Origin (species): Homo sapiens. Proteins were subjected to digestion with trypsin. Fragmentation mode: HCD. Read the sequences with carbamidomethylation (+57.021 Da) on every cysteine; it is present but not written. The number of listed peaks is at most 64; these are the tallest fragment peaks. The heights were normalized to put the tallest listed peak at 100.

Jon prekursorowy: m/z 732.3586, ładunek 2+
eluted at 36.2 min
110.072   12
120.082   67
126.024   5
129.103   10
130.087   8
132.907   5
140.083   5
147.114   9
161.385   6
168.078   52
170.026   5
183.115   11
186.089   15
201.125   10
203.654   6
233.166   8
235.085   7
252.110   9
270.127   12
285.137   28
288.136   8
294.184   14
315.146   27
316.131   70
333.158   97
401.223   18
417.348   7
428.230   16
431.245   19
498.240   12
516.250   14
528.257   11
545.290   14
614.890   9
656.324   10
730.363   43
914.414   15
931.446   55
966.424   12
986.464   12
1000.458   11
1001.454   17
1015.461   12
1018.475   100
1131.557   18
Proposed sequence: QGFLSSNGQNHFK
P(correct): 99%
Elemental formula: C64H94N20O20; Precursor mass error: +5.0 ppm; Backbone bonds with an ion: 9 of 12; Protein match: Adhesion G protein-coupled receptor E1 (ADGRE1, Q14246); Taxon: Homo sapiens; Neutral mass: 1462.703 Da; Stretches of unproven order: Q1-G2, S6-N7, G8-Q9
What each peak is: 110.072 (immonium H), 120.082 (immonium F), 129.103 (y1-H2O), 130.087 (y1-NH3), 147.114 (y1), 168.078 (b2-H2O), 183.115 (LS-H2O internal), 186.089 (b2), 201.125 (LS internal), 252.110 (NH internal), 285.137 (HF internal), 294.184 (y2), 315.146 (b3-H2O), 316.131 (b3-NH3), 333.158 (b3), 428.230 (b4-H2O), 431.245 (y3), 516.250 (b5-NH3), 528.257 (y4-NH3), 545.290 (y4), 656.324 (y5-NH3), 730.363 (y6), 914.414 (y8-NH3), 931.446 (y8), 1000.458 (y9-H2O), 1001.454 (y9-NH3), 1015.461 (b10-H2O), 1018.475 (y9), 1131.557 (y10)